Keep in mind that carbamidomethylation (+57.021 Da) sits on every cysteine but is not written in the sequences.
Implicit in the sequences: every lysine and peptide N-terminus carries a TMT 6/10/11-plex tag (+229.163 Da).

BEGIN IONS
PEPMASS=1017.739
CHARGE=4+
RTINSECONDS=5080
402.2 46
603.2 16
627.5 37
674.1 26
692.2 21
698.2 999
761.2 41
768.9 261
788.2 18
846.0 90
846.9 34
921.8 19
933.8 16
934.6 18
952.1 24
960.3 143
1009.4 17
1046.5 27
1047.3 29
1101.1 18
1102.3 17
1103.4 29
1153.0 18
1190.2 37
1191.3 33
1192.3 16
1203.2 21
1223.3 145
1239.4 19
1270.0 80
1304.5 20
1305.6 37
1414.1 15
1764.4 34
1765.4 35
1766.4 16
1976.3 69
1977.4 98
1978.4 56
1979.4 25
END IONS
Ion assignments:
- 402.2: b2
- 698.2: b18+++
- 761.2: y7
- 768.9: b20+++
- 788.2: b6
- 960.3: b25+++ or a8
- 1103.4: b28+++
- 1223.3: y33+++
- 1270.0: b33+++
- 1305.6: y11
- 1764.4: y15
- 1765.4: y15 isotope
Best hit: GDPFAALSVRPSAQPRPDPDSWGEDNWEGLEAESR
Probability correct: 90%
Modified residues: only the fixed ones
Molecular formula: C174[13C]4H264N49[15N]O60
Theoretical neutral mass: 4066.9248 Da
Share of listed intensity explained: 69%
Protein: N-terminal kinase-like protein (Scyl1, Q9EQC5)
Position in protein: 732-766

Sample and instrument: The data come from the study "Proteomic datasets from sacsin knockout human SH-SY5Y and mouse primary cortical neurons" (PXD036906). Source organism: Mus musculus. Enzyme: trypsin. Peptide fragmentation: CID. MS2 resolution: low (0.5 m/z tolerance).